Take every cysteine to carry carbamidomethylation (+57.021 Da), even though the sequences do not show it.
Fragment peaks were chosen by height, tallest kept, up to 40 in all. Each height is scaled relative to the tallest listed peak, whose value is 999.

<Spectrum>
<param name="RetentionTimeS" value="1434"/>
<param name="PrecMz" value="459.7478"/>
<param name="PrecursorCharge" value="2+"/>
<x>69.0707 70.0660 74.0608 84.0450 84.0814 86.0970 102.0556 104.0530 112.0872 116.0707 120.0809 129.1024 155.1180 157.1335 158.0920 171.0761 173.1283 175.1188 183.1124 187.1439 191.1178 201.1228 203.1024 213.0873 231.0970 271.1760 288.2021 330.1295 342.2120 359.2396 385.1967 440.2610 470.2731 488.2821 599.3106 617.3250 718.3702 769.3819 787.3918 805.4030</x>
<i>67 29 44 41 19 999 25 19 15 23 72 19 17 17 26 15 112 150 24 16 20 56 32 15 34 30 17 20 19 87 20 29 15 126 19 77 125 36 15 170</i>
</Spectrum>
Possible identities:
1. ISTEEAIR (confidence 0.99)
Mods: none | Molecular formula: C38H67N11O15 | Calculated mass: 917.4818 Da | Mass error: -0.8 ppm | Backbone bonds with an ion: 7 of 7 | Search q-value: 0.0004 | From protein: Desmoplakin (DSP, P15924) | Location: 2745-2752 | Neutral mass: 917.481 Da | Order taken from the database: none
Peak labels:
y1: 175.1188
y2: 288.2021
y3: 359.2396
y4: 488.2821
y5: 617.3250
y6: 718.3702
y7: 805.4030
b2: 201.1228
y1-17: 158.0920
y2-17: 271.1760
y3-17: 342.2120
y4-18: 470.2731
y5-18: 599.3106
y7-18: 787.3918
b2-18: 183.1124
a2: 173.1283
internal-TE-28: 203.1024
internal-TE-18: 213.0873
internal-TE: 231.0970
internal-EEA: 330.1295
T immonium: 74.0608
E-18 immonium: 84.0450
L/I immonium: 86.0970
E immonium: 102.0556
R-17 immonium: 112.0872

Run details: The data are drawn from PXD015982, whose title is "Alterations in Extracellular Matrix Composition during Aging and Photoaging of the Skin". Sample species: Homo sapiens. Sample details: material: skin, inner arm (sun-protected). The peptides come from proteins digested with trypsin. MS used: LTQ Orbitrap Velos.